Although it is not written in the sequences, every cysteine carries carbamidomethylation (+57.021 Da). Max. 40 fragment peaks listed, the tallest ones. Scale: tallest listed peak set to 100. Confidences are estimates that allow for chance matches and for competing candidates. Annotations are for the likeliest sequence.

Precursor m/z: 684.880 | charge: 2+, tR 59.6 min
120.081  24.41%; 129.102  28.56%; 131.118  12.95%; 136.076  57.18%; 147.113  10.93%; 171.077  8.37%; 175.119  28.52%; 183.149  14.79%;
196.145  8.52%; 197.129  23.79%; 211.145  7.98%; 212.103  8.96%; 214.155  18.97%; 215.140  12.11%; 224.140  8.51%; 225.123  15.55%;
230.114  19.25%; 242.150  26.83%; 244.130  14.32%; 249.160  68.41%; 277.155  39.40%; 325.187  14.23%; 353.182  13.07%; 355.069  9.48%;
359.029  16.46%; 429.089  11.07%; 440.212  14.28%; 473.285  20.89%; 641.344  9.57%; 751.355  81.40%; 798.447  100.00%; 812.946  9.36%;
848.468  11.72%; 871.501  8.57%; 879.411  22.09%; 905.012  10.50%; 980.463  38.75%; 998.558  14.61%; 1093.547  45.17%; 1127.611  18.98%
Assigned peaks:
y1	175.119
a2	214.155
b2-H2O	224.140
b2-NH3	225.123
b2	242.150
b3-H2O	353.182
b4-H2O	440.212
y4	473.285
y7	798.447
y9	998.558
y10	1127.611
Suggested sequence: QLESIPIDAQVR, fairly high, 90%
Elemental formula: C59H101N17O20
Calculated monoisotopic mass: 1367.7409 Da
Intensity explained: 30%
Bonds covered: 5 of 11
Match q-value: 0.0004
From protein: Aspartic proteinase (APR1, A0ABP0E137)
Protein positions: 34-45
Precursor neutral mass: 1367.745 Da

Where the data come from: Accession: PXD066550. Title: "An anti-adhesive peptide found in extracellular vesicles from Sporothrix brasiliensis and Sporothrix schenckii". Species sampled: Sporothrix sp. The proteins were cleaved with trypsin. Instrument: Orbitrap Exploris 480 (fragmentation by HCD).